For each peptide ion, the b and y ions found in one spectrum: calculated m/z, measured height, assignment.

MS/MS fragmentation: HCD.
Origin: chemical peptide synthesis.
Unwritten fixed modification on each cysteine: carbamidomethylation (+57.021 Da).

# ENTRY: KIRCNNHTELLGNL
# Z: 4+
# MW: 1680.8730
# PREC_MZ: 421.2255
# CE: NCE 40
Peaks
577.2802:100[b9^2]  132.1019:53[y1]  462.2350:47[b7^2]
512.7589:34[b8^2]  448.7455:28[y8^2]  633.8222:27[b10^2]
786.4039:12[b6]  385.1892:8[b9^3]  923.4628:6[b7]
342.1750:6[b8^3]  393.7056:3[b6^2]  308.4925:3[b7^3]

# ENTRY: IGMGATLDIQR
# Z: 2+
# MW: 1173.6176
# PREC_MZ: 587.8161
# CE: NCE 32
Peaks
873.4789:100[y8]  745.4203:65[y6]  1061.5408:62[y10]
644.3726:35[y5]  531.2885:31[y4]  816.4574:27[y7]
416.2616:24[y3]  171.1128:19[b2]  1004.5193:18[y9]
175.1190:10[y1]  303.1775:6[y2]  502.7633:5[y9^2]
359.1747:3[b4]  430.2119:3[b5]  302.1533:2[b3]
373.2138:2[y6^2]  759.3705:1[b8]  437.2431:1[y8^2]
322.6899:1[y5^2]

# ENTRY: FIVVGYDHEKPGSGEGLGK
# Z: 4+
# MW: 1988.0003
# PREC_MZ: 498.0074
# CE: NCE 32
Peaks
765.8628:100[y15^2]  815.3970:43[y16^2]  543.9338:36[y16^3]
510.9109:29[y15^3]  801.4101:29[y9]  261.1598:26[b2]
598.3069:22[y12^2]  655.8204:14[y13^2]  576.9565:14[y17^3]
204.1343:14[y2]  401.2087:12[y9^2]  147.1128:9[y1]
374.2398:8[y4]  929.5051:8[y10]  737.3521:8[y14^2]
491.9038:7[y14^3]  704.3574:6[y8]  399.2070:4[y12^3]
647.3359:4[y7]  560.3038:4[y6]  1058.5476:4[y11]
437.5493:3[y13^3]  360.2282:3[b3]  864.9312:3[y17^2]
317.2183:2[y3]  503.2824:2[y5]  1195.6066:2[y12]

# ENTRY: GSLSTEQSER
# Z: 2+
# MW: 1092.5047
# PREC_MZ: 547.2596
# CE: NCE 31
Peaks
836.3745:100[y7]  749.3424:52[y6]  648.2947:31[y5]
519.2521:21[y4]  391.1936:12[y3]  949.4585:8[y8]
175.1190:6[y1]  345.1768:6[b4]  145.0608:6[b2]
258.1448:5[b3]  475.2329:3[y8^2]  304.1616:3[y2]
375.1748:2[y6^2]  418.6909:1[y7^2]  575.2672:1[b6]
324.6510:1[y5^2]

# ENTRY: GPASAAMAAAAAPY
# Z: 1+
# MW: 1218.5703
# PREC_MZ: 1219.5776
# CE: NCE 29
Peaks
870.4138:100[b11]  799.3767:90[b10]  728.3396:76[b9]
657.3025:52[b8]  941.4509:48[b12]  455.2249:39[b6]
586.2654:27[b7]  279.1339:17[y2]  384.1878:16[b5]
226.1186:10[b3]  313.1506:9[b4]  350.1711:4[y3]
155.0815:2[b2]

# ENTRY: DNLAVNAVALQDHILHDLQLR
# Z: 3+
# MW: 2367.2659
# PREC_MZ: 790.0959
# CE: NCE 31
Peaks
230.0771:100[b2]  928.5105:69[y16^2]  978.0447:59[y17^2]
1013.5632:43[y18^2]  343.1612:39[b3]  786.4363:34[y13^2]
835.9705:31[y14^2]  414.1983:28[b4]  894.5156:24[y7]
529.3456:23[y4]  781.4315:19[y6]  871.4890:18[y15^2]
1144.6586:17[y9]  1259.6855:13[y10]  175.1190:13[y1]
1007.5997:12[y8]  1387.7440:11[y11]  1070.1053:10[y19^2]
750.9177:10[y12^2]  644.3726:9[y5]  572.8329:9[y9^2]
1571.8652:8[y13]  288.2030:8[y2]  694.3757:6[y11^2]
1500.8281:5[y12]  416.2616:5[y3]  513.2667:5[b5]
1670.9337:2[y14]

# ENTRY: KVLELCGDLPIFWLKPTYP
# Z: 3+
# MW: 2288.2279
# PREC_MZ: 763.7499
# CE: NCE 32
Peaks
116.0706:100[y1]  1028.5444:39[b9]  915.4604:29[b8]
605.3293:21[y5]  279.1339:19[y2]  563.3022:18[b10^2]
477.2344:16[y4]  1238.6813:12[b11]  583.3813:11[b5]
718.4134:10[y6]  904.4927:10[y7]  1385.7498:8[b12]
1051.5612:7[y8]  470.2973:7[b4]  341.2547:6[b3]
743.4120:5[b6]  514.7759:4[b9^2]  458.2339:3[b8^2]
693.3785:3[b12^2]  228.1707:3[b2]

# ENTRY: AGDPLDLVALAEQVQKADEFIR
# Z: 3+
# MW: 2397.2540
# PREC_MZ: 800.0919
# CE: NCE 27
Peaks
809.4334:100[y14^2]  858.9676:77[y15^2]  973.0231:59[y17^2]
244.0928:45[b3]  682.3406:40[b7]  717.3728:39[y12^2]
915.5096:37[y16^2]  1078.0916:37[y19^2]  773.9149:36[y13^2]
454.2296:27[b5]  569.2566:25[b6]  781.4091:19[b8]
1029.5652:19[y18^2]  341.1456:19[b4]  681.8542:15[y11^2]
129.0659:13[b2]  564.3140:9[y4]  750.3781:8[y6]
617.3329:7[y10^2]  852.4462:6[b9]  860.4674:6[b17^2]
175.1190:5[y1]  679.3409:5[y5]  1135.6050:4[y20^2]
435.2714:4[y3]  439.7402:4[y7^2]  1006.5316:4[y8]
1164.1157:4[y21^2]  553.3036:4[y9^2]  878.4730:4[y7]
503.7694:3[y8^2]  965.5302:3[b10]  1105.6000:2[y9]
1233.6586:2[y10]  1165.6100:2[b12]  288.2030:1[y2]
1433.7383:1[y12]  1362.7012:1[y11]  1036.5674:1[b11]
1546.8224:1[y13]

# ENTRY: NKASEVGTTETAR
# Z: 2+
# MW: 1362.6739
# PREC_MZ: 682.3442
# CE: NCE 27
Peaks
1121.5433:100[y11]  1050.5062:70[y10]  735.3632:53[y7]
314.1823:38[b3]  834.4316:36[y8]  243.1452:35[b2]
963.4742:23[y9]  625.3228:19[y12^2]  530.2569:15[b5]
629.3253:15[b6]

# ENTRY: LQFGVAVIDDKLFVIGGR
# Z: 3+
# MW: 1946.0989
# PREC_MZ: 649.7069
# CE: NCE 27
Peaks
853.4854:100[y16^2]  242.1499:43[b2]  779.9512:27[y15^2]
701.9062:19[y13^2]  650.3690:8[b12^2]  666.3877:7[y12^2]
616.8535:6[y11^2]  648.3828:6[y6]  751.4405:5[y14^2]
1232.6997:4[y11]  1119.6157:4[y10]  761.4669:4[y7]
402.2459:4[y4]  501.3144:4[y5]  289.1619:4[y3]
389.2183:3[b3]  917.5147:3[y17^2]  502.7980:2[y9^2]
560.3115:2[y10^2]  889.5618:2[y8]  1004.5887:2[y9]
545.3082:1[b5]  1331.7682:1[y12]  715.4138:1[b7]
446.2398:1[b4]  445.2845:1[y8^2]  616.3453:1[b6]
1402.8053:1[y13]  175.1190:1[y1]  232.1404:1[y2]
1186.6466:1[b11]  828.4978:1[b8]  324.6950:1[y6^2]
943.5247:1[b9]  381.2371:1[y7^2]

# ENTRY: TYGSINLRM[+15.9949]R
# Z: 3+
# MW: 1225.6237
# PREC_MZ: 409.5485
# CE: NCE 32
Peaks
481.7636:100[y8^2]  175.1190:30[y1]  563.2953:20[y9^2]
453.2456:11[b8^2]  453.2529:11[y7^2]  265.1183:8[b2]
409.7369:8[y6^2]  322.1544:3[y2]  353.1949:2[y5^2]
905.4839:2[b8]  905.4985:2[y7]  591.3395:1[y4]
705.3824:1[y5]  296.1734:1[y4^2]

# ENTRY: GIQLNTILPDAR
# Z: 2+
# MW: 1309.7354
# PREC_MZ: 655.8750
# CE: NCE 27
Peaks
458.2358:100[y4]  899.4945:98[y8]  299.1714:98[b3]
571.3198:83[y5]  1012.5786:59[y9]  785.4516:57[y7]
684.4039:50[y6]  246.1561:34[y2]  171.1128:21[b2]
412.2554:17[b4]  627.3461:12[b6]  1140.6372:8[y10]
570.8222:8[y10^2]  740.4301:8[b7]  526.2984:6[b5]
175.1190:5[y1]  853.5142:4[b8]  361.1830:3[y3]
1136.6310:1[b11]